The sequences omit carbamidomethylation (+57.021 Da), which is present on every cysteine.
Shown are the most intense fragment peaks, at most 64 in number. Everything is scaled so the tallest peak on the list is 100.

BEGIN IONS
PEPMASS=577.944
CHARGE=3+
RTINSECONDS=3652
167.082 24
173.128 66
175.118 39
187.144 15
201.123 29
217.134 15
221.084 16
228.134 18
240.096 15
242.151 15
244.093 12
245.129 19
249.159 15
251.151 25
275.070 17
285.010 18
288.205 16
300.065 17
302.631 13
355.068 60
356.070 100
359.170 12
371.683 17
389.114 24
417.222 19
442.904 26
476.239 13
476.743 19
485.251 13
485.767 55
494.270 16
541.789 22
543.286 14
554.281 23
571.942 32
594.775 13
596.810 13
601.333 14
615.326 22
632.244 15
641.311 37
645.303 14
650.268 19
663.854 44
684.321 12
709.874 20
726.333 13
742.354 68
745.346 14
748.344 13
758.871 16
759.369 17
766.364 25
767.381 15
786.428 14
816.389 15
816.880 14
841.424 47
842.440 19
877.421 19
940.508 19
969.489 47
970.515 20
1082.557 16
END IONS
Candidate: QM[Dioxidation]NPFIQVTSHQNR
Est. probability: 90%
Modifications: dioxidation on M2 | Monoisotopic mass: 1730.8159 Da | Explained intensity: 40% | Bonds covered: 10 of 13 | Species: Cricetulus griseus | Order not shown by the fragments: Q1-N3, Q12-N13
What each peak is: y1 175.118; b2-NH3 275.070; internal NPF 359.170; y6^2+ 371.683; b3-NH3 389.114; y3 417.222; y11^3+ 442.904; y8-H2O^2+ 476.239; y8-NH3^2+ 476.743; y8^2+ 485.251; y9^2+ 541.789; y4 554.281; p-H2O^3+ 571.942; y10^2+ 615.326; b5-H2O 632.244; y5 641.311; b5 650.268; y11^2+ 663.854; y6 742.354; b6-H2O 745.346; y7 841.424; y8 969.489; y9 1082.557

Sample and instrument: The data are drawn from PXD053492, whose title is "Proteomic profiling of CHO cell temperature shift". The specimen is from Cricetulus griseus. Conditions of this sample: strain: CHO-K1 (monoclonal antibody producing); material: cells; medium: SFM-II; treatment: temperature shift to 31 °C. Protein digestion was performed with trypsin. Run on Orbitrap Eclipse, fragmented with HCD.